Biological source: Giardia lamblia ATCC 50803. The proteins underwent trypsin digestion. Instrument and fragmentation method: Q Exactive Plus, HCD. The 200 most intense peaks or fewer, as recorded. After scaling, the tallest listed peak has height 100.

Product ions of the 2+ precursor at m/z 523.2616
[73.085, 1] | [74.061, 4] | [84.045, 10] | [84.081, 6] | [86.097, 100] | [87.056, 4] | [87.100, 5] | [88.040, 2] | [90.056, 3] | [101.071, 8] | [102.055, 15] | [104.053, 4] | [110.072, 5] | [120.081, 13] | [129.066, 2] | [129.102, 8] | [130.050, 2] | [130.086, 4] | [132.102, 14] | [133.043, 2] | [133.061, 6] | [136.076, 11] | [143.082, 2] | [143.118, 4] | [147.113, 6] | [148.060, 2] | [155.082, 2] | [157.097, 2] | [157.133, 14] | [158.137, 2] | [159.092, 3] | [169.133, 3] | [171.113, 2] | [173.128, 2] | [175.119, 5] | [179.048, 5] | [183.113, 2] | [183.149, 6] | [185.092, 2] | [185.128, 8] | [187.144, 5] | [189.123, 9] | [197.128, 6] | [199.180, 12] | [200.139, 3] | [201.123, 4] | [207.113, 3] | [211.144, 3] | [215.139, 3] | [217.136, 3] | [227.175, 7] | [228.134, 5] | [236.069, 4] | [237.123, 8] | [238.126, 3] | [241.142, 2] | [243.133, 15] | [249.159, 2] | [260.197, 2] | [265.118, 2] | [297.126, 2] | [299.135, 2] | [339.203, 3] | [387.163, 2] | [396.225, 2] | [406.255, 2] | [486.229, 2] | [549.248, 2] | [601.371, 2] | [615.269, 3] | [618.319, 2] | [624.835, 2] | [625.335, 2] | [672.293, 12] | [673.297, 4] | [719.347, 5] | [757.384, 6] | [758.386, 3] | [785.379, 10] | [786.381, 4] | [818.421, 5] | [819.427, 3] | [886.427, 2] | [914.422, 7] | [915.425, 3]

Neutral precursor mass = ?
From (m/z − 1.00728) × 2 we get 1044.509 Da.

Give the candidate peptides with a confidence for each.
RDDVEGLEL
Conf.: 98%

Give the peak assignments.
86.097 imm(L/I) | 243.133 y2-H2O | 102.055 imm(E) | 132.102 y1 | 672.293 b6 | 84.045 imm(E-H2O) | 785.379 b7 | 914.422 b8 | 757.384 a7 | 87.100 imm(L/I) 13C | 673.297 b6 13C | 786.381 b7 13C | 615.269 b5 | 758.386 a7 13C | 915.425 b8 13C | 299.135 b5-H2O^2 | 886.427 a8 | 387.163 b3 | 88.040 imm(D) | 486.229 b4